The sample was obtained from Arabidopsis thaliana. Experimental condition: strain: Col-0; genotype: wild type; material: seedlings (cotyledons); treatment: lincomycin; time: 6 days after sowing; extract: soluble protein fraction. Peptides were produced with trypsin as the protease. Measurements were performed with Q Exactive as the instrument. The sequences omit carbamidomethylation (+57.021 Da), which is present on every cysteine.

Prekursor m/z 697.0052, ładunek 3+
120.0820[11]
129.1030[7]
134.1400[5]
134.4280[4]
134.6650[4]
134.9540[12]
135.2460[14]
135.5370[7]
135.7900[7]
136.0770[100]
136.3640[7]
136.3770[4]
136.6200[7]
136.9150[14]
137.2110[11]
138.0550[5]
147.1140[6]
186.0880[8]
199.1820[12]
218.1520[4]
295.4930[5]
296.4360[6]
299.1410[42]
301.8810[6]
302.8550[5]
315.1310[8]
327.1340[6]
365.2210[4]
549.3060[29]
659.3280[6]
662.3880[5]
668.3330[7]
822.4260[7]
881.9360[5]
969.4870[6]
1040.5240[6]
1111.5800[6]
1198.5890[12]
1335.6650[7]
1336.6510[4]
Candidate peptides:
#1 YYNAEIHSAAFCLPSFAK (0.99)
Modifications: only the fixed ones
Explained intensity: 68%
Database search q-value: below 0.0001
Stretches of unproven order: N3-I6, P14-S15
Matched peaks: 120.0820 [imm(F)] | 129.1030 [y1-H2O] | 136.0770 [imm(Y)] | 147.1140 [y1] | 186.0880 [int. NA] | 218.1520 [y2] | 299.1410 [a2] | 315.1310 [int. NAE] | 327.1340 [b2] | 365.2210 [y3] | 549.3060 [y5] | 659.3280 [y12-H2O++] | 662.3880 [y6] | 668.3330 [y12++] | 822.4260 [y7] | 881.9360 [y16++] | 969.4870 [y8] | 1040.5240 [y9] | 1111.5800 [y10] | 1198.5890 [y11] | 1335.6650 [y12]